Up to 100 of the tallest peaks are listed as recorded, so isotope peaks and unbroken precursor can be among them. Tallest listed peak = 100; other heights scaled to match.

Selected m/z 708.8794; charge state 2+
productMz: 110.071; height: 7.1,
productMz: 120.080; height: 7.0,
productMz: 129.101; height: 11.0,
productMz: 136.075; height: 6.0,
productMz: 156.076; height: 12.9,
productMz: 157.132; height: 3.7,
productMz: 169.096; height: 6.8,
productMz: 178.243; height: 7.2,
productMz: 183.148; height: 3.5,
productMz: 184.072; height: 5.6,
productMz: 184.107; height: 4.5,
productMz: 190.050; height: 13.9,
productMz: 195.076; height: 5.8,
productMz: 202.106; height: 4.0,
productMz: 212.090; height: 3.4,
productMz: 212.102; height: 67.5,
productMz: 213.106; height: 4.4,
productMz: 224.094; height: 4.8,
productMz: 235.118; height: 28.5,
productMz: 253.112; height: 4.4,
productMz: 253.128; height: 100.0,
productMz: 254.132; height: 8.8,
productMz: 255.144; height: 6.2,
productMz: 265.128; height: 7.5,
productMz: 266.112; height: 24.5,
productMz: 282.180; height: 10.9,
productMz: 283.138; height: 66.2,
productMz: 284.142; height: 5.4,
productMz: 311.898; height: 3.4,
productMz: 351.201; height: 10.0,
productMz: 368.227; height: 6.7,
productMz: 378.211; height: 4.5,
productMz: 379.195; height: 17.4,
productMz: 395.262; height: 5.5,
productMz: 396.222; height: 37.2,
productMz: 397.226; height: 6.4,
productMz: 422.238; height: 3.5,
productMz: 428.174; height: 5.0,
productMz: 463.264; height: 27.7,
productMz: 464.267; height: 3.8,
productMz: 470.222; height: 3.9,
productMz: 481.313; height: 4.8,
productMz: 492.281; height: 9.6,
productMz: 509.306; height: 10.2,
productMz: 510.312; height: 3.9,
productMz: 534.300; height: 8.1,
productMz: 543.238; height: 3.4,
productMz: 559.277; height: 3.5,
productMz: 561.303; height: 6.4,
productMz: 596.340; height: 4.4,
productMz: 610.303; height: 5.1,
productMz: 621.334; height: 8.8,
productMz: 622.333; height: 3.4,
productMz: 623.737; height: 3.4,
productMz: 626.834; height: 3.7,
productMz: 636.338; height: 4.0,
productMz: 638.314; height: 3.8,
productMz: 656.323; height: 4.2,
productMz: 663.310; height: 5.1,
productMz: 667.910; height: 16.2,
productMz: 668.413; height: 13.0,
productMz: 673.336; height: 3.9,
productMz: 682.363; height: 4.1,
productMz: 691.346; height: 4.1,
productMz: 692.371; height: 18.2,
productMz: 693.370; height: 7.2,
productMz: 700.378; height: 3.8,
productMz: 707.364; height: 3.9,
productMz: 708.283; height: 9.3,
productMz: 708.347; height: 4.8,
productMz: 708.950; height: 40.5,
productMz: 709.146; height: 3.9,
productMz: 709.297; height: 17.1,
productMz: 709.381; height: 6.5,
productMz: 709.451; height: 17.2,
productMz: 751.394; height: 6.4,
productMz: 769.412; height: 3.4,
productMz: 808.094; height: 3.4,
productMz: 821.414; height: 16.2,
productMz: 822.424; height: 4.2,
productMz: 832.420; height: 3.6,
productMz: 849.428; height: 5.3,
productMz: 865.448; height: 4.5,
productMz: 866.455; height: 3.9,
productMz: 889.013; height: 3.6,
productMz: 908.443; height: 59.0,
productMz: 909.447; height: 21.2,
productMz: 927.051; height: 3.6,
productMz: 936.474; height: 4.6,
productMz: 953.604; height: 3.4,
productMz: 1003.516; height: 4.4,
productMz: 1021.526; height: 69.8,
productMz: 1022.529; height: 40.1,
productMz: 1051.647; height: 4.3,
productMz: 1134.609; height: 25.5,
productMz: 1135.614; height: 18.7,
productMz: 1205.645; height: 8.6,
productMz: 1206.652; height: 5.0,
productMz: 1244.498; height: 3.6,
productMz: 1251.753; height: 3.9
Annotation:
110.071 → immonium H
156.076 → y1
169.096 → internal PA
184.107 → a2
195.076 → b2-NH3
212.102 → b2
213.106 → b2 isotope
235.118 → y2-H2O
253.128 → y2
254.132 → y2 isotope
255.144 → a3
265.128 → b3-H2O
266.112 → b3-NH3
282.180 → internal PAI
283.138 → b3
284.142 → b3 isotope
368.227 → a4
378.211 → b4-H2O
379.195 → b4-NH3
395.262 → internal PAIL
396.222 → b4
397.226 → b4 isotope
463.264 → y4
464.267 → y4 isotope
481.313 → a5
492.281 → b5-NH3
509.306 → b5
510.312 → b5 isotope
534.300 → y5
596.340 → b6
621.334 → y6
622.333 → y6 isotope
692.371 → y7
693.370 → y7 isotope
821.414 → y8
822.424 → y8 isotope
908.443 → y9
909.447 → y9 isotope
936.474 → b10-H2O
1003.516 → y10-H2O
1021.526 → y10
1022.529 → y10 isotope
1134.609 → y11
1135.614 → y11 isotope
1205.645 → y12
1206.652 → y12 isotope
Match: NPAILSEASAPIPH
Posterior probability: 0.99
Not ruled out: none
Share of listed intensity explained: 71%; Bonds covered: 11 of 13; Order not shown by the fragments: N1-P2, P11-I12

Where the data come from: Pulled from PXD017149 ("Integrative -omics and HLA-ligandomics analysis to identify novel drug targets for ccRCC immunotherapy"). Derived from Homo sapiens. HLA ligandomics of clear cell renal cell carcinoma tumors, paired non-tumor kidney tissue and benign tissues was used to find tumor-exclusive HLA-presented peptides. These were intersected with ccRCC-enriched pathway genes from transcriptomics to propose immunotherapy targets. The sample: material: tumor tissue; clinical group: clear cell renal cell carcinoma; extract: HLA class II peptides (Tü39 and L243 immunoprecipitation). No protease was added before measurement. MS instrument: LTQ Orbitrap | fragmentation: HCD.